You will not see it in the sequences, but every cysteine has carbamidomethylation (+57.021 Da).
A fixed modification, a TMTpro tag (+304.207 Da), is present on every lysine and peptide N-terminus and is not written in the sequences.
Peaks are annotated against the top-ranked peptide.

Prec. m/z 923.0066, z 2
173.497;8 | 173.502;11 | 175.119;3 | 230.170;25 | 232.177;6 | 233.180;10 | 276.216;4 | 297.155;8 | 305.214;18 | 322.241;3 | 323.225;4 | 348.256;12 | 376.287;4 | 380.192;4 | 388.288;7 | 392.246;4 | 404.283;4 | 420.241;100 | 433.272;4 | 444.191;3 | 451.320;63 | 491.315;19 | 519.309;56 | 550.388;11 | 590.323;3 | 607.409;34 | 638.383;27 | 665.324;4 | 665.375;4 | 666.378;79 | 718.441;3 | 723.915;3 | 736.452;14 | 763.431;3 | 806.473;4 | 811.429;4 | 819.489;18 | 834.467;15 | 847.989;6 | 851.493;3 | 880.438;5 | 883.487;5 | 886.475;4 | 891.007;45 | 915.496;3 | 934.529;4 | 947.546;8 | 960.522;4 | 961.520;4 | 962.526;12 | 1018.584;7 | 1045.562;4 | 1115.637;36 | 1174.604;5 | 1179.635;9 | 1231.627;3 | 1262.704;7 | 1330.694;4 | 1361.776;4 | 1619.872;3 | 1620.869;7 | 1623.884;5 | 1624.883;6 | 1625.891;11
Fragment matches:
ion	m/z
y1	451.32
y2	550.39
y3	607.41
y4	736.45
y5	883.49
y8	1179.64
y8++	590.32
b1	420.24
b2	519.31
b3	666.38
b4	763.43
b5	834.47
b6	962.53
y4-H2O	718.44
y5-CH4SO	819.49
y6-CH4SO	947.55
y7-CH4SO	1018.58
y8-CH4SO	1115.64
y9-CH4SO	1262.70
y10-CH4SO	1361.78
b7-CH4SO	1045.56
b8-CH4SO	1174.60
b9-CH4SO	1231.63
b10-CH4SO	1330.69
a1	392.25
a2	491.32
a3	638.38
a5	806.47
a6	934.53
prec-CH4SO++	891.01
internal-PAQ	297.16
internal-PAQM[Oxidation]	444.19
tag ion	305.21
Candidate: DVFPAQM[Oxidation]EGVK
Confidence in the match: 99%
PTMs: oxidation on M7
Formula: C70[13C]14H135N15[15N]4O24S
Precursor error: -0.7 ppm
Matched intensity: 78%
Backbone bonds with an ion: 10 of 10
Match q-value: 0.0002
Measured neutral mass: 1843.999 Da
Stretches of unproven order: none

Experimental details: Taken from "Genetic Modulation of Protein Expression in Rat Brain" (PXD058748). Sample: Rattus norvegicus. The digesting enzyme was trypsin. Precursors were fragmented using HCD; instrument: Orbitrap Fusion.